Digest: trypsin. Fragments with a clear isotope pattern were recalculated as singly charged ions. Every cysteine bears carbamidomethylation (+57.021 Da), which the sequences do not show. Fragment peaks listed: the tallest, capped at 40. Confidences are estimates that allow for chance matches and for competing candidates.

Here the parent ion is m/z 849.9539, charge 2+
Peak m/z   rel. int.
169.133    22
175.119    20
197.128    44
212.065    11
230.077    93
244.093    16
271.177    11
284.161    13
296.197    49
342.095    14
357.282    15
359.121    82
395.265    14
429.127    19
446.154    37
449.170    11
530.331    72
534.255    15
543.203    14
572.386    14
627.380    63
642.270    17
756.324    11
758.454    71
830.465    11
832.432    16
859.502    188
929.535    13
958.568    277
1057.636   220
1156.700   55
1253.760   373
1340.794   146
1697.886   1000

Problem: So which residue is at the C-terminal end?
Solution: Lysine, written K.

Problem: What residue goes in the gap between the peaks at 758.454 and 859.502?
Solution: The spacing comes out at 101.048. That corresponds to threonine (T), residue mass 101.048.

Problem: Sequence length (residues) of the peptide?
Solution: A total of 16 residues.

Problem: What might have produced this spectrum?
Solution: {"DNESPVVVTGEVRGLK": 0.99}

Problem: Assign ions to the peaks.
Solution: y5 (572.386); y7 (758.454); y8 (859.502); y9 (958.568); y10 (1057.636); y11 (1156.700); y12 (1253.760); y12(2+) (627.380); y13 (1340.794); b2 (230.077); b3 (359.121); b4 (446.154); b5 (543.203); b6 (642.270); b2-H2O (212.065); b3-NH3 (342.095); b4-NH3 (429.127); internal-PV-CO (169.133); internal-PV (197.128); internal-NE (244.093); internal-SPV (284.161); internal-PVV (296.197); internal-PVVV (395.265)

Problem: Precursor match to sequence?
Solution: The theoretical m/z is 849.9547, which gives an error of -0.9 ppm.

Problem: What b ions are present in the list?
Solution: b2, b3, b4, b5 and b6.

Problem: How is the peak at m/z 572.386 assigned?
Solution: m/z 572.386 is due to y5, that is, the last 5 residues (VRGLK), charge 1+.